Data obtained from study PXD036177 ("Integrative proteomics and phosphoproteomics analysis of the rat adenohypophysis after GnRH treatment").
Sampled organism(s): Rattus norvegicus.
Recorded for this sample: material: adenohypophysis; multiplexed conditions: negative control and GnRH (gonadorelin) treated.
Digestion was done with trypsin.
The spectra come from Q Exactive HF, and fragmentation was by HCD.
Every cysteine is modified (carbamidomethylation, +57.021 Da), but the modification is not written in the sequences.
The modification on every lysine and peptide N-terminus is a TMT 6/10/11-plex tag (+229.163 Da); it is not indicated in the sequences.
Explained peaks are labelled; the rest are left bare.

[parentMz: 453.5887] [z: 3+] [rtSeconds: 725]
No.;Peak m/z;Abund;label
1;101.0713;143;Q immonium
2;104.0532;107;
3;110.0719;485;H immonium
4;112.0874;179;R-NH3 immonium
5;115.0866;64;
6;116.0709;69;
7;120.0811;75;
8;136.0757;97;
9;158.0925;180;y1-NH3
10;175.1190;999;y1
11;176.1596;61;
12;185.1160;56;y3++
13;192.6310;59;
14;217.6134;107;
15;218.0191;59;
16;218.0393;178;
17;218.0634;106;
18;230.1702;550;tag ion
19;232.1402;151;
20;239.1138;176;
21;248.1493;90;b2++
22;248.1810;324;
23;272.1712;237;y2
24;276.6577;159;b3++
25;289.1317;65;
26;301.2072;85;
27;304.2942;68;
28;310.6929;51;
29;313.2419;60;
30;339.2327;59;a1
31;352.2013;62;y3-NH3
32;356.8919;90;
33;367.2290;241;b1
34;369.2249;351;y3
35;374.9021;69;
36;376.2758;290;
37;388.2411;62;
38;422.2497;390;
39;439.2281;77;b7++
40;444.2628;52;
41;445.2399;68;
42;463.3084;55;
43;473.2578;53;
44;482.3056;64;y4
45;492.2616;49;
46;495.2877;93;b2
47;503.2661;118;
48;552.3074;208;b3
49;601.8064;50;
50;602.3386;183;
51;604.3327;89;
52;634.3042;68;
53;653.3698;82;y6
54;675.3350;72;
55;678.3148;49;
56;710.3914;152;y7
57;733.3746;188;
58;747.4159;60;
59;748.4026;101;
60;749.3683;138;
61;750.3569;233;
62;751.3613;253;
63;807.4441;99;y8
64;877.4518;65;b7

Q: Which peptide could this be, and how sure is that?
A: HQGPGGNLPPR
P(correct): 0.99

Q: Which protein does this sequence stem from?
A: Protein CASC3 (Casc3, Q8K3X0), residues 281 to 291.

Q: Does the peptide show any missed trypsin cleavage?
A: None.